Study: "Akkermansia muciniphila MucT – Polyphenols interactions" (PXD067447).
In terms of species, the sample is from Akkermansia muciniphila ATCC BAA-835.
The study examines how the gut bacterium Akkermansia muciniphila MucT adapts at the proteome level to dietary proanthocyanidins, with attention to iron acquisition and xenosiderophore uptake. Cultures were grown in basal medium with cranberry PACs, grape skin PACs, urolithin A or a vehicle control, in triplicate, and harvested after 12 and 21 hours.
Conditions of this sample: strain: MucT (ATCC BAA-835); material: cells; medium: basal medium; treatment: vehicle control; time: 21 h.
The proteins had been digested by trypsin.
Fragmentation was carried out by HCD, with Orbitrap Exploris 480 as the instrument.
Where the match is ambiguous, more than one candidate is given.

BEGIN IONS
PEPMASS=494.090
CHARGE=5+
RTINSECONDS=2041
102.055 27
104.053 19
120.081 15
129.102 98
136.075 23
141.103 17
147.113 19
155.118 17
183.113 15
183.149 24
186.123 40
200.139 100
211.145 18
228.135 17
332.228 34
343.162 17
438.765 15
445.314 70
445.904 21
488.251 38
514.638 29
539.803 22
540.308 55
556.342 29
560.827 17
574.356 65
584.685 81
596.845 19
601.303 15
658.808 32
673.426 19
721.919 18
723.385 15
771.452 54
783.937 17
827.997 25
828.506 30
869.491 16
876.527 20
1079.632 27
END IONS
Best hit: NIDMKIPLVVRLEGTNVEIGKK
Reliability: 0.99
Elemental formula: C109H192N30O32S
Calculated monoisotopic mass: 2465.4040 Da
Explained intensity: 71%
Backbone bonds with an ion: 11 of 21
Protein: Succinate--CoA ligase [ADP-forming] subunit beta (sucC, B2UMH5)
Protein positions: 345-366
Neutral mass: 2465.414 Da
Interpreted peaks:
  102.055 immonium E
  104.053 immonium M
  129.102 y1-H2O
  147.113 y1
  183.149 internal-IP-CO
  186.123 internal-GK
  200.139 a2
  211.145 internal-IP
  228.135 b2
  332.228 y3
  343.162 b3
  445.314 y4
  488.251 internal-IDMK
  514.638 y14(3+)
  556.342 y5-H2O
  574.356 y5
  584.685 y16(3+)
  673.426 y6
  721.919 y13(2+)
  771.452 y14(2+)
  827.997 y15(2+)
  828.506 y15(2+) isotope
  876.527 y16(2+)